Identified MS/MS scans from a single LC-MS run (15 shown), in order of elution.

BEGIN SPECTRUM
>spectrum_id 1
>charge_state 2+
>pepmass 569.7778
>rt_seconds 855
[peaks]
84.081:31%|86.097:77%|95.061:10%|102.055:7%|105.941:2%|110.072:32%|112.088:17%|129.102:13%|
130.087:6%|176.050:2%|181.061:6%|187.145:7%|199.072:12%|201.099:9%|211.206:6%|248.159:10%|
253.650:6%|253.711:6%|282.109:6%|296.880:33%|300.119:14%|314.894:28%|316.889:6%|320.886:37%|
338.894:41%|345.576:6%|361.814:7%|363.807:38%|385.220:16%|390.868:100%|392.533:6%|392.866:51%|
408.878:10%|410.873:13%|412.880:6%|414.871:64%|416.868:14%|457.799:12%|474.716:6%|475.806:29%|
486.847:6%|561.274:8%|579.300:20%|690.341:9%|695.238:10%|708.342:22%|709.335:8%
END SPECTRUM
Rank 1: ESTLEGHHTK [probable, 90%]
Modifications: none
Peaks accounted for: y2 = 248.16, y3 = 385.22, y5 = 579.30, y6 = 708.34, y1-H2O = 129.10, y1-NH3 = 130.09, y6-H2O = 690.34, b2-H2O = 199.07, b3-H2O = 300.12, a1 = 102.06, prec-NH3 2+ = 561.27, imm. K-NH3 = 84.08, imm. L/I = 86.10, imm. H = 110.07

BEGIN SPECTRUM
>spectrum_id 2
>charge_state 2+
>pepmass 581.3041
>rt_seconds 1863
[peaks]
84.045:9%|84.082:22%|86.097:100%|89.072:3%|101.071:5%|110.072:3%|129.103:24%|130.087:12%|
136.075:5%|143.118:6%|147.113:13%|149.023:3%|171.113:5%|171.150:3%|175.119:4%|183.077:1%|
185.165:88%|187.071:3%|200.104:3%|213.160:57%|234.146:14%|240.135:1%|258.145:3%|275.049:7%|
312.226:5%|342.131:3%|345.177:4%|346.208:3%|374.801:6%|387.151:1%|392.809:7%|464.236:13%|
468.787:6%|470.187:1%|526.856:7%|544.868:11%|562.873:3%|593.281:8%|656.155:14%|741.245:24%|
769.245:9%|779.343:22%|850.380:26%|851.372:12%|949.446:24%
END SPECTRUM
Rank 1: IVVAGEETESK [secure, 99%]
Modifications: none
Peaks accounted for: y1 = 147.11, y2 = 234.15, y4 = 464.24, y5 = 593.28, y7 = 779.34, y8 = 850.38, y9 = 949.45, b2 = 213.16, b3 = 312.23, y1-H2O = 129.10, y1-NH3 = 130.09, y3-H2O = 345.18, a2 = 185.17, int. VA-CO = 143.12, int. VA = 171.11, int. GE = 187.07, int. AGEE = 387.15, imm. E-H2O = 84.05, imm. K-NH3 = 84.08, imm. L/I = 86.10

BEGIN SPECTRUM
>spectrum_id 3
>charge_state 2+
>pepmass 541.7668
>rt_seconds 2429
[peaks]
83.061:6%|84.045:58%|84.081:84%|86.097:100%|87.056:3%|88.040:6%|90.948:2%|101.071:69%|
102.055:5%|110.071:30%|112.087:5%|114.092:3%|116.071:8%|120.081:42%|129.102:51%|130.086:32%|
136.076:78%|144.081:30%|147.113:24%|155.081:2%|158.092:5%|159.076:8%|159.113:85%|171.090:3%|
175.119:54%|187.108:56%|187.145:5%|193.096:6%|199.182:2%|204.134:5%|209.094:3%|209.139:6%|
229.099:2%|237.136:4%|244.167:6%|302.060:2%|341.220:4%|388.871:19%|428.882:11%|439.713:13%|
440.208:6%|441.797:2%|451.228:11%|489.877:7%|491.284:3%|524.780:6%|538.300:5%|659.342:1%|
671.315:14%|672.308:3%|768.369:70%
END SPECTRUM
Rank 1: SVQPGYFER [secure, 98%]
Modifications: none
Peaks accounted for: y1 = 175.12, y3 = 451.23, y5 = 671.32, y6 = 768.37, b2 = 187.11, y1-NH3 = 158.09, y7-H2O 2+ = 439.71, y7-NH3 2+ = 440.21, a2 = 159.11, int. PG = 155.08, imm. E-H2O = 84.05, imm. Q = 101.07, imm. E = 102.06, imm. R-NH3 = 112.09, imm. F = 120.08, imm. Y = 136.08

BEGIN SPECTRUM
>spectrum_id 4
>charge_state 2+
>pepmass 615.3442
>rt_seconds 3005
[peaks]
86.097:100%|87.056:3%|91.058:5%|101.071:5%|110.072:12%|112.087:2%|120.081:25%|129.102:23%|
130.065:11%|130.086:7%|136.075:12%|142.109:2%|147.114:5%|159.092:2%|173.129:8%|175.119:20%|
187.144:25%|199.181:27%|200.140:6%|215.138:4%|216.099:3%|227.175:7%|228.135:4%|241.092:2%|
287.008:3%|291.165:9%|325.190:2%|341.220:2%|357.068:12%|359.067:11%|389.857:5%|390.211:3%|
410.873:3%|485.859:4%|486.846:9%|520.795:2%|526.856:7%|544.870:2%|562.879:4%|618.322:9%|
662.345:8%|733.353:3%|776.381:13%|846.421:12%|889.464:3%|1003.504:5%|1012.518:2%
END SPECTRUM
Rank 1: ILNLNGNSLSGK [secure, 99%]
Modifications: none
Peaks accounted for: y1 = 147.11, y3 = 291.17, y7 = 662.35, y8 = 776.38, y9 = 889.46, y10 = 1003.50, b2 = 227.18, b3 = 341.22, y1-H2O = 129.10, y1-NH3 = 130.09, a2 = 199.18, int. LN-CO = 200.14, int. LN = 228.14, imm. L/I = 86.10, imm. N = 87.06

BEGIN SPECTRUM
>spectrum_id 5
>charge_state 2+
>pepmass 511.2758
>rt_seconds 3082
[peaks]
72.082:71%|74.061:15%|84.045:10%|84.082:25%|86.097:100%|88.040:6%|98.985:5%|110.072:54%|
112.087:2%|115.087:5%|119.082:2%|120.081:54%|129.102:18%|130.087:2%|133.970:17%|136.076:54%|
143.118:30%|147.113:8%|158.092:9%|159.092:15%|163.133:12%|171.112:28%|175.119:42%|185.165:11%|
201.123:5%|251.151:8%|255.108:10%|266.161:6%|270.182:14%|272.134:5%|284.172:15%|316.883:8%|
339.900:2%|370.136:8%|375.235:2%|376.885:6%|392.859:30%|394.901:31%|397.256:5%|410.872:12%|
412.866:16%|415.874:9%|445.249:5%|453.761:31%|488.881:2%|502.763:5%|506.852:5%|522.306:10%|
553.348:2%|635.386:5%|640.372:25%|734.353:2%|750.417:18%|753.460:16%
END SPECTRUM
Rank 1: DRDLFSLR [secure, 99%]
Modifications: none
Peaks accounted for: y1 = 175.12, y3 = 375.24, y4 = 522.31, y5 = 635.39, y6 = 750.42, y7 2+ = 453.76, b2 = 272.13, b6 = 734.35, y1-NH3 = 158.09, y7-NH3 2+ = 445.25, b2-NH3 = 255.11, b3-NH3 = 370.14, a1 = 88.04, prec-NH3 2+ = 502.76, imm. L/I = 86.10, imm. R-NH3 = 112.09, imm. F = 120.08

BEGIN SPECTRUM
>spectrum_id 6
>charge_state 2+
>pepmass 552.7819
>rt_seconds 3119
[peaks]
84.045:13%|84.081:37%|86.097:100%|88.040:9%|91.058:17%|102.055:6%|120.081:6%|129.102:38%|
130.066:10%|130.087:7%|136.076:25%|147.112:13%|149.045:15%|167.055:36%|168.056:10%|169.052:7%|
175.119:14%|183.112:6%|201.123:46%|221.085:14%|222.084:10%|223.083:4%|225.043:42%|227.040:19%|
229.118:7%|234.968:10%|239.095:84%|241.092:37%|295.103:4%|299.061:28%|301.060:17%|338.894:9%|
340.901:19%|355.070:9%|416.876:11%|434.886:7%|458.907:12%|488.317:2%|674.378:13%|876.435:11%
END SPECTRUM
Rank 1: DLSDGESILR [probable, 90%]
Modifications: none
Peaks accounted for: y1 = 175.12, y4 = 488.32, y6 = 674.38, y8 = 876.44, b2 = 229.12, a1 = 88.04, a2 = 201.12, imm. E-H2O = 84.05, imm. L/I = 86.10, imm. E = 102.06

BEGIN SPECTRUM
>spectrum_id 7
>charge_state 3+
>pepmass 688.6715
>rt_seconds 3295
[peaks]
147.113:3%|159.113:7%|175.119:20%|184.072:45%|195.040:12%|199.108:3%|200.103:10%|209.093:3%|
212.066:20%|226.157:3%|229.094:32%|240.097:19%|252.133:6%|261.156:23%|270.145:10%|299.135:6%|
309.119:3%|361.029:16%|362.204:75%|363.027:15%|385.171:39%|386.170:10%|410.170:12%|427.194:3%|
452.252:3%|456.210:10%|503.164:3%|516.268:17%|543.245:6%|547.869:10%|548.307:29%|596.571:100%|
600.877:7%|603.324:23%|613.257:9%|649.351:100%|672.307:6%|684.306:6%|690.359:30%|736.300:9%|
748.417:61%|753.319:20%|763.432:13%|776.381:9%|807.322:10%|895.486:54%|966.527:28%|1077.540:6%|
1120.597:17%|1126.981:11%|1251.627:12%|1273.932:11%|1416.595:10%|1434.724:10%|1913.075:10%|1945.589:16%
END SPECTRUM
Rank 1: NNPTADASAQQAFVTSVTNK [secure, 99%]
Modifications: none
Peaks accounted for: y1 = 147.11, y2 = 261.16, y3 = 362.20, y5 = 548.31, y6 = 649.35, y7 = 748.42, y8 = 895.49, y9 = 966.53, b2 = 229.09, b4 = 427.19, b6 = 613.26, y14-NH3 = 1434.72, b2-NH3 = 212.07, b3-NH3 = 309.12, b4-NH3 = 410.17, b8-H2O = 753.32, int. PT = 199.11, int. AQ = 200.10, int. PTA-H2O = 252.13, int. PTA = 270.15, int. PTAD = 385.17, int. PTADA = 456.21, int. PTADAS = 543.25

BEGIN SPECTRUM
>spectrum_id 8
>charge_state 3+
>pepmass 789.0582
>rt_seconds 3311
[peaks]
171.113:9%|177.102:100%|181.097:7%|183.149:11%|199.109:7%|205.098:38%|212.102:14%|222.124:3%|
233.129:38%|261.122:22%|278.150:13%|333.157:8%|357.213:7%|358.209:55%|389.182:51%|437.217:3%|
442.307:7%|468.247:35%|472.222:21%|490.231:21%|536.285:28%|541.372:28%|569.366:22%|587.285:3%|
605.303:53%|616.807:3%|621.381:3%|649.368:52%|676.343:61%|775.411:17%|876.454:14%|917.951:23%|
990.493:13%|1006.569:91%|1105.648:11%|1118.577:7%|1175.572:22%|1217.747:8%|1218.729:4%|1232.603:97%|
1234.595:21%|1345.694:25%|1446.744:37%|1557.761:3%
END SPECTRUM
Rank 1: GFQPTPYQTLGGGANTVAHGYTK [secure, 99%]
Modifications: none
Peaks accounted for: y4 = 468.25, y5 = 605.30, y6 = 676.34, y7 = 775.41, y8 = 876.45, y9 = 990.49, y11 = 1118.58, y12 = 1175.57, y13 = 1232.60, y13 2+ = 616.81, y14 = 1345.69, y15 = 1446.74, y18 2+ = 917.95, b2 = 205.10, b3 = 333.16, y5-H2O = 587.29, y16-NH3 = 1557.76, a2 = 177.10, int. LG = 171.11, int. PT-H2O = 181.10, int. PT = 199.11, int. PY-CO = 233.13, int. PY = 261.12, int. PYQ = 389.18, int. TPYQ = 490.23

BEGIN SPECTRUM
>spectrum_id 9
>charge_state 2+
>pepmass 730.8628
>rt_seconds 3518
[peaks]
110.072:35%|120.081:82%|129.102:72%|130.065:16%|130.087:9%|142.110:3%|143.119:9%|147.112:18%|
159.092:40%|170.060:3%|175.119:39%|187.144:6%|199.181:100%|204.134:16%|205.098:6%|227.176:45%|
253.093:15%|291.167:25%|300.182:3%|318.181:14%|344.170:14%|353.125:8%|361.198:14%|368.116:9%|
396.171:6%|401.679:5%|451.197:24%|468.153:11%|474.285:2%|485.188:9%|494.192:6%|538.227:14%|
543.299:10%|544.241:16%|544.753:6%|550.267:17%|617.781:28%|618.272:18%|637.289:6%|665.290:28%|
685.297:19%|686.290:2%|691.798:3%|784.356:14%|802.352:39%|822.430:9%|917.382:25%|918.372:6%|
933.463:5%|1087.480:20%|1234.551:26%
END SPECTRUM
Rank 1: LLFGLDHDVC(cam)SGK [secure, 99%]
Modifications: carbamidomethylation on C10
Peaks accounted for: y1 = 147.11, y2 = 204.13, y3 = 291.17, y4 = 451.20, y5 = 550.27, y6 = 665.29, y7 = 802.35, y7 2+ = 401.68, y8 = 917.38, y10 = 1087.48, y10 2+ = 544.24, y11 = 1234.55, y11 2+ = 617.78, b2 = 227.18, y1-H2O = 129.10, y1-NH3 = 130.09, a2 = 199.18, int. FG = 205.10, int. DH = 253.09, int. LFG = 318.18, imm. H = 110.07, imm. F = 120.08

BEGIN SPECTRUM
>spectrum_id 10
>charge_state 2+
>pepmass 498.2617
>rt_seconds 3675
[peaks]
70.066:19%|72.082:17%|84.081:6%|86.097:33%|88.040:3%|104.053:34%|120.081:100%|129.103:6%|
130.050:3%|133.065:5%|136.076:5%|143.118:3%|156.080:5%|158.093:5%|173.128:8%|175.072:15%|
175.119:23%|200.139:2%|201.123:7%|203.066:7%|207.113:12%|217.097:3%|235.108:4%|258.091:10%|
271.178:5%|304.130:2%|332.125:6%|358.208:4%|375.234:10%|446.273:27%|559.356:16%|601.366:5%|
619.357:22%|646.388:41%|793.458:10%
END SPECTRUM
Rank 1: SSVFEASLR [probable, 85%]; alternatively SFSALDSLR [outside chance, 10%]
Modifications: none
Peaks accounted for under the best match: y1 = 175.12, y3 = 375.23, y4 = 446.27, b2 = 175.07, y1-NH3 = 158.09, y2-NH3 = 271.18, y3-NH3 = 358.21, int. SL-CO = 173.13, int. SL = 201.12, imm. V = 72.08, imm. L/I = 86.10, imm. F = 120.08

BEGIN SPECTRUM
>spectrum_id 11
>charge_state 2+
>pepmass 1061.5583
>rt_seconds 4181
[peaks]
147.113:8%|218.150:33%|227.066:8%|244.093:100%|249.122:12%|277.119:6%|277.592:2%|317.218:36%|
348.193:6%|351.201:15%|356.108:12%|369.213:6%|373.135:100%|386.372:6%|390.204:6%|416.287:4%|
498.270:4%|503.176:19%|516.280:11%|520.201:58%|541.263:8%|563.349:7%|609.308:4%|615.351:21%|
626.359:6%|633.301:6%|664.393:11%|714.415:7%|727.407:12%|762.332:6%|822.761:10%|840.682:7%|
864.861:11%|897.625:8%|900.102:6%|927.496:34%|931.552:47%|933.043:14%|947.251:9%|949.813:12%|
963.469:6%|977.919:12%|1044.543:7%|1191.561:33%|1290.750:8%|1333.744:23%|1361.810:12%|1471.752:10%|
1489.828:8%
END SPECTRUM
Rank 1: DQEFIEATKEPGITFVVAK [secure, 99%]
Modifications: none
Peaks accounted for: y1 = 147.11, y2 = 218.15, y3 = 317.22, y4 = 416.29, y5 = 563.35, y6 = 664.39, y9 = 931.55, y14 = 1489.83, b2 = 244.09, b3 = 373.14, b4 = 520.20, b6 = 762.33, b10 = 1191.56, b2-NH3 = 227.07, b3-NH3 = 356.11, b4-NH3 = 503.18, int. TF = 249.12, int. EF = 277.12, int. TFV = 348.19, int. PGIT = 369.21, int. EFI = 390.20, int. PGITF = 516.28, int. PGITFV = 615.35

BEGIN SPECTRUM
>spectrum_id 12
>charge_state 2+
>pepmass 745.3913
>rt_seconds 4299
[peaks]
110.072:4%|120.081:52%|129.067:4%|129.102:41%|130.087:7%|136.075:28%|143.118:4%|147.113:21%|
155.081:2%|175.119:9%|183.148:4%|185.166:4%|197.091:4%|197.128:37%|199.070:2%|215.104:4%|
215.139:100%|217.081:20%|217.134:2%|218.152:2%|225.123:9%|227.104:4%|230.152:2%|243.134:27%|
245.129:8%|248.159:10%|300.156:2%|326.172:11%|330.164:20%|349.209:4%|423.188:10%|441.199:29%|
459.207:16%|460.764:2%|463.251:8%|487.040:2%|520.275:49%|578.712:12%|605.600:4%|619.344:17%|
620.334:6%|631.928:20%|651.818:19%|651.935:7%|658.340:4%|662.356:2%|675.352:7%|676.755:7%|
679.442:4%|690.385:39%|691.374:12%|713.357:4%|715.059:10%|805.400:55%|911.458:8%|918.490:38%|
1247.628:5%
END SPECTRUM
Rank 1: EITDLLDAVGNTTK [secure, 99%]
Modifications: none
Peaks accounted for: y1 = 147.11, y2 = 248.16, y3 = 349.21, y4 = 463.25, y5 = 520.28, y6 = 619.34, y7 = 690.39, y8 = 805.40, y9 = 918.49, y12 = 1247.63, b2 = 243.13, b4 = 459.21, y1-H2O = 129.10, y1-NH3 = 130.09, y2-H2O = 230.15, b2-H2O = 225.12, b3-H2O = 326.17, b4-H2O = 441.20, a2 = 215.14, int. TD-H2O = 199.07, int. TD = 217.08, int. LDA = 300.16, int. ITD = 330.16

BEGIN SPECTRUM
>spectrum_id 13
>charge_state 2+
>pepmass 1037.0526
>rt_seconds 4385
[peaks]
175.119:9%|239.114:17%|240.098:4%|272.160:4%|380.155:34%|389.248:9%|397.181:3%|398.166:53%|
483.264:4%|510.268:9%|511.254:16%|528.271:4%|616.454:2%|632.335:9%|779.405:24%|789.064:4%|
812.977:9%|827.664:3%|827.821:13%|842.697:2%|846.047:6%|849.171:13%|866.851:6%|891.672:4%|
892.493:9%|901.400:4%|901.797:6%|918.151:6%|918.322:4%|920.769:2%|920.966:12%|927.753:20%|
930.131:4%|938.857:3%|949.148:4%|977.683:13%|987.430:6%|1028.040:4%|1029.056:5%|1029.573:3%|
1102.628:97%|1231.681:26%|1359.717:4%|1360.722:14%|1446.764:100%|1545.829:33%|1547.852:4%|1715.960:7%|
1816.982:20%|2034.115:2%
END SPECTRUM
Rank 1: QQTGLVSQEPILFNETIR [secure, 99%]
Modifications: none
Peaks accounted for: y1 = 175.12, y3 = 389.25, y5 = 632.34, y6 = 779.41, y7 = 892.49, y9 = 1102.63, y10 = 1231.68, y11 = 1359.72, y12 = 1446.76, y13 = 1545.83, y15 = 1715.96, y16 = 1816.98, b5 = 528.27, b2-H2O = 239.11, b2-NH3 = 240.10, b4-H2O = 397.18, b4-NH3 = 398.17, b5-H2O = 510.27, b5-NH3 = 511.25, prec-H2O 2+ = 1028.04, int. TGL = 272.16

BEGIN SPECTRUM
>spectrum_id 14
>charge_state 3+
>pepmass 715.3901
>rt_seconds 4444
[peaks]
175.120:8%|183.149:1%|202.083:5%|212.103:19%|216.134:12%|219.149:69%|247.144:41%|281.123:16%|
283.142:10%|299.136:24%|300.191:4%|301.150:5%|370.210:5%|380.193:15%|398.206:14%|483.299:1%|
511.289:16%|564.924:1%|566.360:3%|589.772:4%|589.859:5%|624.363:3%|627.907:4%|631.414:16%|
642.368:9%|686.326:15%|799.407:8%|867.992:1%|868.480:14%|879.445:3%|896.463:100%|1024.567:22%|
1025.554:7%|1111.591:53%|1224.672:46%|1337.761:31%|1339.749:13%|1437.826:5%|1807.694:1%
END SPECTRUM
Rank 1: VFYPNSVLISKPISNFYR [secure, 99%]
Modifications: none
Peaks accounted for: y1 = 175.12, y5 = 686.33, y6 = 799.41, y7 = 896.46, y8 = 1024.57, y9 = 1111.59, y10 = 1224.67, y11 = 1337.76, y15 2+ = 867.99, b2 = 247.14, y7-NH3 = 879.45, a2 = 219.15, int. NS = 202.08, int. PN = 212.10, int. SK = 216.13, int. PNS-H2O = 281.12, int. NSV-H2O = 283.14, int. PNS = 299.14, int. SVL = 300.19, int. NSV = 301.15, int. PNSV = 398.21, int. PNSVL = 511.29

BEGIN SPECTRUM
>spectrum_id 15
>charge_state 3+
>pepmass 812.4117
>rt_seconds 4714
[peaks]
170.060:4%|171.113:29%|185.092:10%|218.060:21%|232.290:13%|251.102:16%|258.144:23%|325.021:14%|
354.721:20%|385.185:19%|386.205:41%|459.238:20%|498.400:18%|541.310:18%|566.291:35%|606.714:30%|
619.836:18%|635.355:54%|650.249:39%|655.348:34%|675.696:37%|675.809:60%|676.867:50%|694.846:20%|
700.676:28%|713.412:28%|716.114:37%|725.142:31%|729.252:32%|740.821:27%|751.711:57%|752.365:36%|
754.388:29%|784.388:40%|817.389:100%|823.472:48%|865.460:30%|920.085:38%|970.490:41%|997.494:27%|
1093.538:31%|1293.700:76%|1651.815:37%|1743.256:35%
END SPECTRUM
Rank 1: GLC(cam)GVPSLPTC(cam)PLLWENGHLSK [probable, 90%]
Modifications: carbamidomethylation on C3 and carbamidomethylation on C11
Peaks accounted for: y5 = 541.31, y6 = 655.35, y8 = 970.49, y11 = 1293.70, b2 = 171.11, b8 = 784.39, b15 = 1651.82

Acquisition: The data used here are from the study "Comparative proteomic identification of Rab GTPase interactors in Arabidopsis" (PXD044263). The sample comes from Arabidopsis thaliana. Liquid-grown seedling roots treated with NAA; DTSSP crosslinking, microsome solubilisation in CHAPS, anti-GFP magnetic bead co-IP; short SDS-PAGE, in-gel trypsin digestion; C18 nanoLC 60 min gradient, Q Exactive HF, top-12 HCD. The digestion used trypsin.